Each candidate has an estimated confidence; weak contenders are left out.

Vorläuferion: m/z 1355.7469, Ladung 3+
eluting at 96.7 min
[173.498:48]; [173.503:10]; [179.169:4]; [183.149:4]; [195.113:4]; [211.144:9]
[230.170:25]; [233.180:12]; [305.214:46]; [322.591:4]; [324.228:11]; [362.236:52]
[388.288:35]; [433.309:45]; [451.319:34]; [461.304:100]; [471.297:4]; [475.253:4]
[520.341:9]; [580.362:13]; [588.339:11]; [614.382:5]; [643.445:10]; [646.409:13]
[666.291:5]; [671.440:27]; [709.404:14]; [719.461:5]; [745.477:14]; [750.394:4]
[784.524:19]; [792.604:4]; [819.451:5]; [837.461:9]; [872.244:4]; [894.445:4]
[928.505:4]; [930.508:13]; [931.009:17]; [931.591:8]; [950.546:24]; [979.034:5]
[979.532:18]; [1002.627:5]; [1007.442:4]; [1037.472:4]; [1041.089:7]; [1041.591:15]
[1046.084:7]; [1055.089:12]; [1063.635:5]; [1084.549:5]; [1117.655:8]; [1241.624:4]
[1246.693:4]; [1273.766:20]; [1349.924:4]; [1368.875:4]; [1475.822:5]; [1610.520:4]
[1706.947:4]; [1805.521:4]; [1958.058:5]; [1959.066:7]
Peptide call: [TMTpro]-GVPIIFADELDDSK[TMTpro]PPPSSSMPLILQEEK[TMTpro]
Estimated confidence: 99%
Close rivals: -
Molecular formula: C165[13C]21H301N35[15N]6O56S | Calculated mass: 4064.2213 Da | Precursor mass error: -0.6 ppm | Explained intensity: 64% | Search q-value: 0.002 | Protein: Dystroglycan 1 (Dag1, F1M8K0) | Protein's organism: Rattus norvegicus | Order not fixed by the main ion series: P3-I4, L10-K14, P16-M21, P22-L23
Matched peaks: {"183.149": "PI-CO internal", "195.113": "PP internal", "211.144": "PI internal", "305.214": "tag ion", "324.228": "PII internal", "362.236": "b1", "433.309": "a2", "451.319": "y1", "461.304": "b2", "471.297": "PIIF internal", "520.341": "SK[TMTpro] internal", "580.362": "y2", "643.445": "a4", "671.440": "b4", "709.404": "y3", "750.394": "DDSK[TMTpro] internal", "784.524": "b5", "819.451": "y4-H2O", "837.461": "y4", "930.508": "y14 2+", "931.009": "y14 2+ isotope", "931.591": "b6", "950.546": "y5", "979.034": "y15 2+", "1002.627": "b7", "1046.084": "b14-H2O 2+", "1055.089": "b14 2+", "1063.635": "y6", "1117.655": "b8", "1246.693": "b9", "1273.766": "y8"}

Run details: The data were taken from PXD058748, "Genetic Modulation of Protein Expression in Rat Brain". Species sampled: Rattus norvegicus. Conditions of this sample: material: whole brain. The protease used was trypsin. The mass spectrometer used was Orbitrap Fusion, with HCD as the fragmentation method.